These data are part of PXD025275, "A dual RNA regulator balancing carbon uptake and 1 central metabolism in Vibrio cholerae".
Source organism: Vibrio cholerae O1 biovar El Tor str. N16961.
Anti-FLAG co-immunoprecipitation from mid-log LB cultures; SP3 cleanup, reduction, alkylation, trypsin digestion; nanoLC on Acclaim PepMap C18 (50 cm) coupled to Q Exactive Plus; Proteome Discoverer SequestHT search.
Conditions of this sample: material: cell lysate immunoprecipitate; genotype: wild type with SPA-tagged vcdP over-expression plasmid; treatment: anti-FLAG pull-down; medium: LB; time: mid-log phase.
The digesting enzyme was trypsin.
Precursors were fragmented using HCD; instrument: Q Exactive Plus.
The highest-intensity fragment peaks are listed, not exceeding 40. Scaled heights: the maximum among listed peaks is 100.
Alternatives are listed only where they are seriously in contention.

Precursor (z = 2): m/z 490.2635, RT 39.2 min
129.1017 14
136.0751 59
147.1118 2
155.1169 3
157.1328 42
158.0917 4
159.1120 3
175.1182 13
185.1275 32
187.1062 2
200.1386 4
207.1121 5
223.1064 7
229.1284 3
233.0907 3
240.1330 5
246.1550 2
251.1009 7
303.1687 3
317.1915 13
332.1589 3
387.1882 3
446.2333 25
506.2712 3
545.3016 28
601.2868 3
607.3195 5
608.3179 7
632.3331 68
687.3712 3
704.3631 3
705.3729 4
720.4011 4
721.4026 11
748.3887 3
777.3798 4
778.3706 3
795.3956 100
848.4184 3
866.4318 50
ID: IAYSVEAAR (99%)
Modified residues: none | Molecular formula: C43H70N12O14 | Theoretical neutral mass: 978.5134 Da | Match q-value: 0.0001 | Protein match: DNA-directed RNA polymerase subunit alpha (rpoA, Q9KP08) | Neutral mass: 978.512 Da
Fragment matches:
- y7, 795.40
- y6, 632.33
- imm. Y, 136.08
- y8, 866.43
- a2, 157.13
- b2, 185.13
- y5, 545.30
- y4, 446.23
- y1, 175.12
- y3, 317.19
- internal YS-CO, 223.11
- internal YS, 251.10
- y1-NH3, 158.09
- y7-H2O, 777.38
- internal SVEA, 387.19
- y7-NH3, 778.37
- internal YS-H2O, 233.09
- y2-NH3, 229.13
- y8-H2O, 848.42
- internal SV-CO, 159.11
- y2, 246.16
- internal SV, 187.11